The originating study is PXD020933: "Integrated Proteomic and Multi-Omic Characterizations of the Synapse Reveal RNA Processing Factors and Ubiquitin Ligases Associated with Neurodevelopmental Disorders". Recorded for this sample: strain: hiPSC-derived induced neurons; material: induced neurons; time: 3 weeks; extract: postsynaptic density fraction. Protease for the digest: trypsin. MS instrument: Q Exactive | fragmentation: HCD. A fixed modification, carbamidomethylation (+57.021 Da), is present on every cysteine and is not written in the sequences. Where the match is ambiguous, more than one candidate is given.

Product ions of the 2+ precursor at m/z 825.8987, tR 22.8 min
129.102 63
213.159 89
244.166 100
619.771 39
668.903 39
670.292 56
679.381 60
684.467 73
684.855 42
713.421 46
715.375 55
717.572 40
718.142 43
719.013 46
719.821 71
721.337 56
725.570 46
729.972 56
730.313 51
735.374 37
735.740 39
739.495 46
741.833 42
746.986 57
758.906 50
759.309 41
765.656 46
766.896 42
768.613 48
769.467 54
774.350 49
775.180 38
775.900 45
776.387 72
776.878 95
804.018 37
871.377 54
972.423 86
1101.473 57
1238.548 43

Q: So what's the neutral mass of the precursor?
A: 1649.783 Da [(m/z − 1.00728) × 2].

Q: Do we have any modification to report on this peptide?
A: No modifications to list.

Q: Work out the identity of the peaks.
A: y_2+ +PK at 244.166 | y_8+ at 871.377 | y_9+ +T at 972.423 | y_10+ +E at 1101.473 | y_11+ +H at 1238.548 | y_11++ at 619.771 | y_12++ +T at 670.292 | y_13++ +V at 719.821 | b_2+ +VL at 213.159 | b_6+ at 679.381 | y_1-H2O+ at 129.102

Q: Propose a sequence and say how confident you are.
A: VLVTHETGPDEDNPK, probability 90%

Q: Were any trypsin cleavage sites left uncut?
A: None present.